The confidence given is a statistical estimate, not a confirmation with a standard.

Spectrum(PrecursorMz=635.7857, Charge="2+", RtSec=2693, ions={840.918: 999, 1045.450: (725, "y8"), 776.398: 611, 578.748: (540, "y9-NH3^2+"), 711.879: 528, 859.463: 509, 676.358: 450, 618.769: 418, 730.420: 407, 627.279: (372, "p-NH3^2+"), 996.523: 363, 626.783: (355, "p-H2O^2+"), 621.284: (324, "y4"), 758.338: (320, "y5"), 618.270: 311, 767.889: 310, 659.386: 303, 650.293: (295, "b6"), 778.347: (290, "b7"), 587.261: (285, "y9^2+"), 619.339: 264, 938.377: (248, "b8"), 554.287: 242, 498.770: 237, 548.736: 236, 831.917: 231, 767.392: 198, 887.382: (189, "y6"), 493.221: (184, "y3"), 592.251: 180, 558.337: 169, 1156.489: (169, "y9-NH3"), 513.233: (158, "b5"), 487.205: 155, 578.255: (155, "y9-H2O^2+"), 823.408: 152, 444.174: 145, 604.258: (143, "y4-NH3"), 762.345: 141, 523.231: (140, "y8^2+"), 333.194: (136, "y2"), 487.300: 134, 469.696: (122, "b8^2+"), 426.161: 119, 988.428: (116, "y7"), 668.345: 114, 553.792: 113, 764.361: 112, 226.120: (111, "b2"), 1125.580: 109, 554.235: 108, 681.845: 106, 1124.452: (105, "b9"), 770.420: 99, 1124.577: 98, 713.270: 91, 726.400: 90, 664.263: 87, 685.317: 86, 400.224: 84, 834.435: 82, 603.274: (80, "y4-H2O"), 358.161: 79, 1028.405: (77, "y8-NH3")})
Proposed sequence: PQGTEHQC(cam)WK
How sure: 99%
Also possible: n/a
Mass error: +0.6 ppm
Share of listed intensity explained: 38%
Bond coverage: 9 of 9

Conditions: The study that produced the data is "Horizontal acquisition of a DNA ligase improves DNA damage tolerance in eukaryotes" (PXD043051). Material from Adineta vaga was analysed. Conditions of this sample: material: whole animal soluble protein extract. Digestion: trypsin. Instrument used: timsTOF Pro.